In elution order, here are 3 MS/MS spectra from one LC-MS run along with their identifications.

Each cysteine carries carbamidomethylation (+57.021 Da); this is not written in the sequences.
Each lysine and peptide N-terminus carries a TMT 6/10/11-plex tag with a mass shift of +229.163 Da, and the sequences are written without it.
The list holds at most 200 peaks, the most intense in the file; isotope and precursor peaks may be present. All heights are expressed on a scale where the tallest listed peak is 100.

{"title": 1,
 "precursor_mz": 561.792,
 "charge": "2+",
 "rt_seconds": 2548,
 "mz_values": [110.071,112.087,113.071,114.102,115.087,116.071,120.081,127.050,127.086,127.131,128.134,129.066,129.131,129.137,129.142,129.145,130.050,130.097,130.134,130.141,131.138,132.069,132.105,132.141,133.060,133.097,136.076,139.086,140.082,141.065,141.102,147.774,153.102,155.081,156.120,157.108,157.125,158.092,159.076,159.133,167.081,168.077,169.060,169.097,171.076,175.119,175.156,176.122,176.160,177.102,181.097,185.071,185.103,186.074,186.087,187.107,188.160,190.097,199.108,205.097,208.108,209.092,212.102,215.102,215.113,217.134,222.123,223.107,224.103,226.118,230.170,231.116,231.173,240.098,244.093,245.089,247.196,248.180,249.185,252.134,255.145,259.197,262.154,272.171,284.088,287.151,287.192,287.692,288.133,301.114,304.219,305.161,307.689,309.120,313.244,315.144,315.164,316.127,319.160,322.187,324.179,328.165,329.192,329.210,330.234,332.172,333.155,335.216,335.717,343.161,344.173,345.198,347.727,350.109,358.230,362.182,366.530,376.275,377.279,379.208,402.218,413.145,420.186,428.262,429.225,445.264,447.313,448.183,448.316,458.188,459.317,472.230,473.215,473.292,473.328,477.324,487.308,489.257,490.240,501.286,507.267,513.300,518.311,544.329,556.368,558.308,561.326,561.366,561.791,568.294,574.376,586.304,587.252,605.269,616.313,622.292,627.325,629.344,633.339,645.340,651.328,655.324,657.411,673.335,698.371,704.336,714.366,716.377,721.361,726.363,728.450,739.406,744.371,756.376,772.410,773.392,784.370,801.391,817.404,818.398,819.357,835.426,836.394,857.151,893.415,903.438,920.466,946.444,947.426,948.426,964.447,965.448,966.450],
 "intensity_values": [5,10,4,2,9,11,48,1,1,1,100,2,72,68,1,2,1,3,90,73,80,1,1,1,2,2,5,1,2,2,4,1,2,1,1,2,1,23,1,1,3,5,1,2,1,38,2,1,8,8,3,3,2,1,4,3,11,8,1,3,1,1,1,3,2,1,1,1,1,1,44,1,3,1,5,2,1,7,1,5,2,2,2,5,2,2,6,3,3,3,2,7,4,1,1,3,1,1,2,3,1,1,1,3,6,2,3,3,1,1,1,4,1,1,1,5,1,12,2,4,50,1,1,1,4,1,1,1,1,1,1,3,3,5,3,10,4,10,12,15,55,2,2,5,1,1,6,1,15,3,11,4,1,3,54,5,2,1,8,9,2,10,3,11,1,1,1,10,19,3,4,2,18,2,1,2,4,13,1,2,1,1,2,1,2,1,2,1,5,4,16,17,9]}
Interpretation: GDVDQGFR - 0.99
Modifications: only the fixed ones
Share of listed intensity explained: 71%
Annotated peaks: 112.087 Imm-R-NH3; 120.081 Imm-F; 127.131 tag reporter; 128.134 tag reporter; 129.131 tag reporter; 129.137 tag reporter; 129.142 tag reporter; 129.145 tag reporter; 130.134 tag reporter; 130.141 tag reporter; 131.138 tag reporter; 132.141 tag reporter M+1; 157.108 y1-H2O; 158.092 y1-NH3; 175.119 y1; 176.122 y1 M+1; 177.102 internal GF-CO; 186.087 internal QG; 187.107 internal DV-CO; 205.097 internal GF; 215.102 internal DV; 230.170 intact tag; 231.173 intact tag M+1; 244.093 internal DQ; 259.197 a1; 287.192 b1; 301.114 internal DQG; 305.161 y2-NH3; 322.187 y2; 333.155 internal QGF; 343.161 internal VDQ; 362.182 y3-NH3; 379.208 y3; 402.218 b2; 448.183 internal DQGF; 458.188 internal DVDQ; 473.292 a3; 489.257 y4-H2O; 490.240 y4-NH3; 501.286 b3; 507.267 y4; 561.791 parent^2+; 605.269 y5-NH3; 616.313 b4; 622.292 y5; 704.336 y6-NH3; 716.377 a5; 721.361 y6; 726.363 b5-H2O; 744.371 b5; 784.370 b6-NH3; 801.391 b6; 819.357 y7-NH3; 836.394 y7

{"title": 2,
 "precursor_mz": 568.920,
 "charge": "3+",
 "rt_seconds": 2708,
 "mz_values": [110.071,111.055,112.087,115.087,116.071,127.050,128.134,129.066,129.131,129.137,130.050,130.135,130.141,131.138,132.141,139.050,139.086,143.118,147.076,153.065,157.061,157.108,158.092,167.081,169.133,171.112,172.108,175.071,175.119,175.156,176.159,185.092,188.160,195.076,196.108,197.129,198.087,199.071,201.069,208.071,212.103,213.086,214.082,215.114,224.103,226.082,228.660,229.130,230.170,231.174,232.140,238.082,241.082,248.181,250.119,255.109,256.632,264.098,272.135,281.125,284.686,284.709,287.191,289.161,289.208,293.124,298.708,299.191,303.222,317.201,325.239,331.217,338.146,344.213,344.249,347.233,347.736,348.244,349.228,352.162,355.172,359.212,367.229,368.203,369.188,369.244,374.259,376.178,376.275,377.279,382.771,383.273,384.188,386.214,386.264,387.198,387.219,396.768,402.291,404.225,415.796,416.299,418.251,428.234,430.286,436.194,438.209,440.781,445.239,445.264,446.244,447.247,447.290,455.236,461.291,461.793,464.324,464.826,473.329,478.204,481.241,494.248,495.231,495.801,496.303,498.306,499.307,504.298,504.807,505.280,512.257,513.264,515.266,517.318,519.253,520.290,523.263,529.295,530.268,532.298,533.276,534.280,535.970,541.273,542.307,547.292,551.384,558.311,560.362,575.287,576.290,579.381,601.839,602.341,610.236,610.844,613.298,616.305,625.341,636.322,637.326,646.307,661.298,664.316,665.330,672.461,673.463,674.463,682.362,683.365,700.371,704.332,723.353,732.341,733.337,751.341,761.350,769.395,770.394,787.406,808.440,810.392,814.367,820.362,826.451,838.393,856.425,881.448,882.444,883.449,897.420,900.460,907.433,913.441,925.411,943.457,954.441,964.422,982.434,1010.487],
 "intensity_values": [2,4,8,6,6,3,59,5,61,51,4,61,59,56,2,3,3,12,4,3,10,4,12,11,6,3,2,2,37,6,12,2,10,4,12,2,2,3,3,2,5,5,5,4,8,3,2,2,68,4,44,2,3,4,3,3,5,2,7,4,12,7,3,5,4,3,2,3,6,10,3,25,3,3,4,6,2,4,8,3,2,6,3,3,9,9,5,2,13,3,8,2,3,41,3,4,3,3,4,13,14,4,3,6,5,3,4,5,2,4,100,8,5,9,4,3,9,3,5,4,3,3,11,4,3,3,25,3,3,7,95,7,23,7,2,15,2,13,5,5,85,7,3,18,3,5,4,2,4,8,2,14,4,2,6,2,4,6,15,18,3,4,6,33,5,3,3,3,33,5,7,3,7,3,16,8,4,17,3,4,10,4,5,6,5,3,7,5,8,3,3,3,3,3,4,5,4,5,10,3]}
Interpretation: TN(+0.98)SMS(+79.97)SSGLGSPNR - 0.90
Modifications: deamidation on N2 and phosphorylation on S5
Share of listed intensity explained: 61%
Annotated peaks: 112.087 Imm-R-NH3; 128.134 tag reporter; 129.131 tag reporter; 129.137 tag reporter; 130.135 tag reporter; 130.141 tag reporter; 131.138 tag reporter; 132.141 tag reporter M+1; 143.118 internal GL-CO; 147.076 internal SS-CO; 157.061 internal SS-H2O; 157.108 y1-H2O; 158.092 y1-NH3; 167.081 internal SP-H2O; 171.112 internal GL; 175.071 internal SS; 175.119 y1; 185.092 internal SP; 212.103 internal PN; 230.170 intact tag; 231.174 intact tag M+1; 256.632 y5-H2O^2+; 272.135 y2-NH3; 289.161 y2; 303.222 a1; 331.217 b1; 368.203 y3-H2O; 369.188 y3-NH3; 386.214 y3; 387.219 y3 M+1; 418.251 a2; 428.234 b2-H2O; 446.244 b2; 447.247 b2 M+1; 455.236 y4-H2O; 505.280 a3; 512.257 y5-H2O; 513.264 y5-H2O M+1; 515.266 b3-H2O; 530.268 y5; 533.276 b3; 534.280 b3 M+1; 625.341 y6-H2O; 636.322 a4; 637.326 a4 M+1; 646.307 b4-H2O; 664.316 b4; 682.362 y7-H2O; 683.365 y7-H2O M+1; 700.371 y7; 733.337 b5-H3PO4; 769.395 y8-H2O; 770.394 y8-H2O M+1; 787.406 y8; 820.362 b6-H3PO4; 856.425 y9-H2O; 943.457 y10-H3PO4; 964.422 b8-H3PO4

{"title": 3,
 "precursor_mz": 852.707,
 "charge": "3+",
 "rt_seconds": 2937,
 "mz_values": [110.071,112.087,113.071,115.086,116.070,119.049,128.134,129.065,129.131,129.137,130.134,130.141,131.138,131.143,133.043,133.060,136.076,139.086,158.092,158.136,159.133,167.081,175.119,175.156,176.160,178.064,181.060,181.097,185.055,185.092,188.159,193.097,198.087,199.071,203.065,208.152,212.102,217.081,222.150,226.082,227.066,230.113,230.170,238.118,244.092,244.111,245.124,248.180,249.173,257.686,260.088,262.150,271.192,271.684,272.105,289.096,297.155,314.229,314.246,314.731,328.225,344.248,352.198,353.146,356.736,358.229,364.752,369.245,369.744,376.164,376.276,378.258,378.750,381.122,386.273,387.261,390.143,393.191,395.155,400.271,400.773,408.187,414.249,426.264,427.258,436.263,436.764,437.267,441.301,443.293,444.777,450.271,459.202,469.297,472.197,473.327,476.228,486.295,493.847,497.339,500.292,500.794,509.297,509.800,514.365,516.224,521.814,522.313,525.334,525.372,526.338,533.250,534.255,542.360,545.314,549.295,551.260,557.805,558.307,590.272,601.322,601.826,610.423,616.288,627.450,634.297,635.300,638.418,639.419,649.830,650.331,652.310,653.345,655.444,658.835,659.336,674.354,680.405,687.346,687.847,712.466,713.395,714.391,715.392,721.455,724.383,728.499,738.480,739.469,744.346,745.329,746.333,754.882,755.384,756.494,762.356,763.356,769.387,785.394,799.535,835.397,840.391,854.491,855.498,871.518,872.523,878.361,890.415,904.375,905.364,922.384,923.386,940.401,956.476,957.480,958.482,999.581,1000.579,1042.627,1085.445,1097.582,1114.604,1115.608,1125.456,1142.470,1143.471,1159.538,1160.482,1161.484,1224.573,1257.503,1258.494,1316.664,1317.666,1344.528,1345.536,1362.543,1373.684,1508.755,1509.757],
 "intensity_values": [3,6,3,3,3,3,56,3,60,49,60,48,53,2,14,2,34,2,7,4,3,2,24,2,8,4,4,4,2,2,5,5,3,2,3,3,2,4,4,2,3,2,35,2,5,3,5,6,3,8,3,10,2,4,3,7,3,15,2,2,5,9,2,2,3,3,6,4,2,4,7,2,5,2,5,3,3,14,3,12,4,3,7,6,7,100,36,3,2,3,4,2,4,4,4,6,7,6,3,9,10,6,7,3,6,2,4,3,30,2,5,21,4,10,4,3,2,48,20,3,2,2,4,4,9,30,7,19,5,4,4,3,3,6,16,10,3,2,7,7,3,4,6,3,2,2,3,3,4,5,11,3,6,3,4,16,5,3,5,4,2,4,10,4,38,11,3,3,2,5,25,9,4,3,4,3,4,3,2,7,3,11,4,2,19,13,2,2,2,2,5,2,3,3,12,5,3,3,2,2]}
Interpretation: RGVITDQNSDGYCQTGT(+79.97)MSR picked at isotope +1 - 0.95
Modifications: phosphorylation on T17
Share of listed intensity explained: 66%
Annotated peaks: 112.087 Imm-R-NH3; 128.134 tag reporter; 129.131 tag reporter; 129.137 tag reporter; 130.134 tag reporter; 130.141 tag reporter; 131.138 tag reporter; 131.143 tag reporter; 133.043 Imm-C(cam); 136.076 Imm-Y; 158.092 y1-NH3; 175.119 y1; 185.055 internal SD-H2O; 199.071 internal TD-H2O; 203.065 internal SD; 212.102 internal QT-H2O; 217.081 internal TD; 222.150 b2^2+; 230.113 internal QT; 230.170 intact tag; 244.092 internal DQ; 245.124 y2-NH3; 260.088 internal SDG; 262.150 y2; 271.684 b3^2+; 289.096 internal CQ; 328.225 b4^2+; 376.164 y3-NH3; 378.750 b5^2+; 381.122 internal GYC; 386.273 b1; 390.143 internal CQT; 393.191 y3; 426.264 b2-NH3; 427.258 b6-H2O^2+; 436.263 b6^2+; 436.764 b6^2+ M+1; 437.267 b6^2+ M+2; 443.293 b2; 476.228 y4-H3PO4; 500.292 b7^2+; 500.794 b7^2+ M+1; 514.365 a3; 525.334 b3-NH3; 526.338 b3-NH3 M+1; 533.250 y5-H3PO4; 534.255 y5-H3PO4 M+1; 542.360 b3; 627.450 a4; 634.297 y6-H3PO4; 635.300 y6-H3PO4 M+1; 638.418 b4-NH3; 639.419 b4-NH3 M+1; 649.830 b10-NH3^2+; 650.331 b10-NH3^2+ M+1; 655.444 b4; 728.499 a5; 738.480 b5-H2O; 739.469 b5-NH3; 756.494 b5; 762.356 y7-H3PO4; 763.356 y7-H3PO4 M+1; 854.491 b6-NH3; 855.498 b6-NH3 M+1; 871.518 b6; 872.523 b6 M+1; 922.384 y8-H3PO4; 923.386 y8-H3PO4 M+1; 999.581 b7; 1000.579 b7 M+1; 1142.470 y10-H3PO4; 1143.471 y10-H3PO4 M+1; 1257.503 y11-H3PO4; 1344.528 y12-H3PO4; 1345.536 y12-H3PO4 M+1

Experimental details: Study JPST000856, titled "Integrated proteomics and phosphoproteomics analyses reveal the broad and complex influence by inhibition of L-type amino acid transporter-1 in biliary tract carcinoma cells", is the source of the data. Organism(s): Homo sapiens. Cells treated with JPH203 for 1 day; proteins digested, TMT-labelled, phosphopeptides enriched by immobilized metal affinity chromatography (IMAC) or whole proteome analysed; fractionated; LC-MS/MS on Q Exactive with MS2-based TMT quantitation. Sample details: strain: KKU-213; material: biliary tract cancer cells; extract: IMAC phosphopeptide enrichment. Proteins were proteolysed with trypsin. For these measurements the instrument was Q Exactive.